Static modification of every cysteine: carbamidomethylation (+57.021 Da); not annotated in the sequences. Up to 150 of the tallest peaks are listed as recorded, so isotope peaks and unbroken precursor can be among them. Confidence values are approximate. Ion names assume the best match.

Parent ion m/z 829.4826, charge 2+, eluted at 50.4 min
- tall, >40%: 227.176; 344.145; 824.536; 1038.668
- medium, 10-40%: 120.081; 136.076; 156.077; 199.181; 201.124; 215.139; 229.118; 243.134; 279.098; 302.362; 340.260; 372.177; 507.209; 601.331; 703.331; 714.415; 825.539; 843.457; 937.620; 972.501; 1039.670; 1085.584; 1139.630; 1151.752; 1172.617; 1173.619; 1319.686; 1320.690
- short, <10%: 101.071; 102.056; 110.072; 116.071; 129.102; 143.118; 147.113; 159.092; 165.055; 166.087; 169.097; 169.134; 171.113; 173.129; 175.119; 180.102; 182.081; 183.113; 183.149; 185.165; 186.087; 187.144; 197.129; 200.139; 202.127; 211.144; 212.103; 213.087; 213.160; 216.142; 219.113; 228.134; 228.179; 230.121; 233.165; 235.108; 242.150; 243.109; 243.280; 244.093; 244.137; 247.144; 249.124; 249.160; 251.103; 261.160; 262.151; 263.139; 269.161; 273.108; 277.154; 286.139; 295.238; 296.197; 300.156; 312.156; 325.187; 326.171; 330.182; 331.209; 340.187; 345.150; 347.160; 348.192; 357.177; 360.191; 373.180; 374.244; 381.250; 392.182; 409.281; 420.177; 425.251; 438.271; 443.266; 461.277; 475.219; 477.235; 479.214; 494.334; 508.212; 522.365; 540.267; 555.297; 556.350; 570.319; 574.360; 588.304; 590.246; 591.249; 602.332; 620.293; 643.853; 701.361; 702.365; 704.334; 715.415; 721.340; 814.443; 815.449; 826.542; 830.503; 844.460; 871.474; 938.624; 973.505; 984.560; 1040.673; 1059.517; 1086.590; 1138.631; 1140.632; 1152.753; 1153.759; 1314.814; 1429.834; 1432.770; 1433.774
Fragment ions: y1 = 175.119, y3 = 331.209, y8 = 824.536, y9 = 937.620, y10 = 1038.668, y11 = 1151.752, y12 = 1314.814, y13 = 1429.834, b2 = 229.118, b3 = 344.145, b4 = 507.209, b5 = 620.293, b6 = 721.340, b6-H2O = 703.331, a2 = 201.124, a4 = 479.214, int(PAIV) = 381.250, int(IDY) = 392.182, int(PAIVI) = 494.334, imm. Y = 136.076, a2 13C = 202.127, b2 13C = 230.121, b3 13C = 345.150, b4 13C = 508.212, b6-H2O 13C = 704.334, y8 13C = 825.539, y8 13C2 = 826.542, y9 13C = 938.624, y10 13C = 1039.670, y10 13C2 = 1040.673, y11 13C = 1152.753, y11 13C2 = 1153.759
Shortlist:
* DIDYITIPAIVIVGR | 99%
Molecular formula: C77H128N18O22
Intensity explained: 39%
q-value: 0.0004
Protein match: CDP-diacylglycerol--glycerol-3-phosphate 3-phosphatidyltransferase (pgsA, A0AAN5T222)
Taxon: Legionella pneumophila
Observed mass: 1656.951 Da
Stretches of unproven order: D1-I2, P8-I12, V13-G14

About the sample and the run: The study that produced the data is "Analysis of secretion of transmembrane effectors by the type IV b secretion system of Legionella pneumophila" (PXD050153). Organism: Legionella pneumophila. Cleaved with trypsin. The measurements used Q Exactive as the mass spectrometer and HCD for fragmentation.